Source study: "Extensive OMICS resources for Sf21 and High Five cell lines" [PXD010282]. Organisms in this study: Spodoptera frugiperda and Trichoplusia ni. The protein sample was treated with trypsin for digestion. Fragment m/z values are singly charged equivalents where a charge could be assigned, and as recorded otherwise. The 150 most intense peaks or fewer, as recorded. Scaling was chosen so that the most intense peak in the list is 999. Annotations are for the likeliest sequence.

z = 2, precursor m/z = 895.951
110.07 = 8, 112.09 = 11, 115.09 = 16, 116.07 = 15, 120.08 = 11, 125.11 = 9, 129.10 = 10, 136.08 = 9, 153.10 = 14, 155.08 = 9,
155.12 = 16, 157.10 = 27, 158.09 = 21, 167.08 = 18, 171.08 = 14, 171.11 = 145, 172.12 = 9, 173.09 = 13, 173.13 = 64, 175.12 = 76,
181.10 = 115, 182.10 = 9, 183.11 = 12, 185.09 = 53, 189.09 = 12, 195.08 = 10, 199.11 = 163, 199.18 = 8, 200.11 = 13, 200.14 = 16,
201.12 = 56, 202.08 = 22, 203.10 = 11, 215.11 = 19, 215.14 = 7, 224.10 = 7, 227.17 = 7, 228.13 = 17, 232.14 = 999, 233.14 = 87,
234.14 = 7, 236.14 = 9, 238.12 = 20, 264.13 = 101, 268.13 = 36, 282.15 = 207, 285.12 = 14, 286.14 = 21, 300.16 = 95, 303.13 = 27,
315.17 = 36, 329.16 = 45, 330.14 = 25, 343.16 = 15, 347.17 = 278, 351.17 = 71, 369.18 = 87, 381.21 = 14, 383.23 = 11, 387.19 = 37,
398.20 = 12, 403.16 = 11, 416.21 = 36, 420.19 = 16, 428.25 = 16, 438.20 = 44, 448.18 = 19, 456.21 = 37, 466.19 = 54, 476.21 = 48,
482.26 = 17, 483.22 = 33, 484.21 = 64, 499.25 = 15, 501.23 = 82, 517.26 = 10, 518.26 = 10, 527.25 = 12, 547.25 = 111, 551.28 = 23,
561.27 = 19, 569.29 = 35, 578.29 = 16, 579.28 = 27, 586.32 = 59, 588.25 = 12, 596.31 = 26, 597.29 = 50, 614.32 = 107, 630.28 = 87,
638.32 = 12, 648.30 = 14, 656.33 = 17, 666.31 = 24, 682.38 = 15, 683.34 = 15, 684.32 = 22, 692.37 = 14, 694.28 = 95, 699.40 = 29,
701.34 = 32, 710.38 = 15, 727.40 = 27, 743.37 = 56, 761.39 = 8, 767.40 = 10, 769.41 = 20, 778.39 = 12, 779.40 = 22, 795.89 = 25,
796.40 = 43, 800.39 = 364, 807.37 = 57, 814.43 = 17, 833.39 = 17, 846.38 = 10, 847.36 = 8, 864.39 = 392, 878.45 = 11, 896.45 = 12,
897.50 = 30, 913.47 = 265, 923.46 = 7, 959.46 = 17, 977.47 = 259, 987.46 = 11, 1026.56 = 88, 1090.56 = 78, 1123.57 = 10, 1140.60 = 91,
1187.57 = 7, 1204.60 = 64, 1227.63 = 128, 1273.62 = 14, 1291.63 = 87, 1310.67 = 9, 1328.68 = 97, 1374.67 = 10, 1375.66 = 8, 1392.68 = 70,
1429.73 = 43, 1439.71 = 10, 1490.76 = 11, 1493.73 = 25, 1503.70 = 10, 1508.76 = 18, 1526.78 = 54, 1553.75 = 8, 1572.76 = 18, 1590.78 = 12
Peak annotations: 175.12 y1+ | 232.14 y2+ | 347.17 y3+ | 476.21 y4+ | 547.25 y5+ | 694.28 y6+ | 807.37 y7+ | 864.39 y8+ | 977.47 y9+ | 1090.56 y10+ | 1204.60 y11+ | 1291.63 y12+ | 1392.68 y13+ | 1493.73 y14+ | 1590.78 y15+ | 795.89 y15++ | 201.12 b2+ | 701.34 b7+ | 814.43 b8+ | 158.09 y1-NH3+ | 215.11 y2-NH3+ | 329.16 y3-H2O+ | 330.14 y3-NH3+ | 630.28 y6-CH4SO+ | 743.37 y7-CH4SO+ | 800.39 y8-CH4SO+ | 846.38 y8-H2O+ | 847.36 y8-NH3+ | 913.47 y9-CH4SO+ | 959.46 y9-H2O+ | 1026.56 y10-CH4SO+ | 1140.60 y11-CH4SO+ | 1187.57 y11-NH3+ | 1273.62 y12-H2O+ | 1328.68 y13-CH4SO+ | 1374.67 y13-H2O+ | 1429.73 y14-CH4SO+ | 1526.78 y15-CH4SO+ | 1572.76 y15-H2O+ | 183.11 b2-H2O+ | 381.21 b4-H2O+ | 482.26 b5-H2O+ | 569.29 b6-H2O+ | 683.34 b7-H2O+ | 684.32 b7-NH3+ | 1227.63 b12-NH3+ | 173.13 a2+ | 157.10 internal-SP-CO | 167.08 internal-SP-H2O | 171.08 internal-TS-H2O | 171.11 internal-LG | 181.10 internal-PT-H2O | 185.09 internal-SP | 189.09 internal-TS | 199.11 internal-PT | 199.18 internal-LL-CO | 200.14 internal-NL-CO | 202.08 internal-SN | 203.10 internal-TT | 227.17 internal-LL | 228.13 internal-NL | 268.13 internal-SPT-H2O | 282.15 internal-PTT-H2O | 285.12 internal-TSN-H2O | 286.14 internal-SPT | 300.16 internal-PTT | 303.13 internal-TSN | 315.17 internal-SNL | 387.19 internal-SPTT | 416.21 internal-TSNL | 428.25 internal-SNLL | 501.23 internal-PTTSN | 614.32 internal-PTTSNL | 112.09 R-NH3 immonium | 172.12 internal-LG M+1 | 182.10 internal-PT-H2O M+1 | 200.11 internal-PT M+1 | 233.14 y2+ M+1 | 234.14 y2+ M+2
ID: LSPTTSNLLGLM[Oxidation]AEN[Deamidated]GR
Probability: 99%
Other contenders: none close
Modifications: oxidation on M12 and deamidation on N15; Formula: C74H127N21O28S; Calculated mass: 1789.8880 Da; Cleavages seen: 15 of 16; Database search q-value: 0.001; Protein match: Oligomycin sensitivity conferral protein (LOC118276208, A0A2H1VHR2); Organism: Spodoptera frugiperda; Precursor neutral mass: 1789.887 Da